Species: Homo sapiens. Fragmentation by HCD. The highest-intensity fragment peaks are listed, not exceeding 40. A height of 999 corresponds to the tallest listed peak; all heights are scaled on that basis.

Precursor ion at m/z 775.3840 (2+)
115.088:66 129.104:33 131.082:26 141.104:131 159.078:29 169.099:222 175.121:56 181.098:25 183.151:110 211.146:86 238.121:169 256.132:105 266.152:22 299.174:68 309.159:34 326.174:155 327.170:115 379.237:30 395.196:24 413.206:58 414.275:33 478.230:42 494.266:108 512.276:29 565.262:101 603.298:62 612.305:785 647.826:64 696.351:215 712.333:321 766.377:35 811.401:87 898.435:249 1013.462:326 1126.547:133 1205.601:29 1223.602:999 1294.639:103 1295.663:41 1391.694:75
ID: GTPAPLDSVFSSSER
Estimated probability: 99%
Modifications: none | Theoretical neutral mass: 1548.7420 Da | Precursor mass error: +7.4 ppm | Backbone bonds with an ion: 11 of 14 | From protein: Vitamin K-dependent protein C (PROC, P04070) | Protein positions: 18-32 | Species: Homo sapiens | Precursor neutral mass: 1548.753 Da
Peak annotations:
a2: 131.082
int(PA-CO): 141.104
b2: 159.078
int(PA): 169.099
y1: 175.121
int(PL-CO): 183.151
int(PL): 211.146
b3-H2O: 238.121
b3: 256.132
int(PAP): 266.152
a4: 299.174
b4-H2O: 309.159
int(PLD): 326.174
b4: 327.170
int(PAPL): 379.237
int(PLDS): 413.206
y4: 478.230
int(PAPLD): 494.266
int(PLDSV): 512.276
y5: 565.262
y11-H2O++: 603.298
y11++: 612.305
y12++: 647.826
y13++: 696.351
y6: 712.333
parent-H2O++: 766.377
y7: 811.401
y8: 898.435
y9: 1013.462
y10: 1126.547
y11-H2O: 1205.601
y11: 1223.602
y12: 1294.639
y13: 1391.694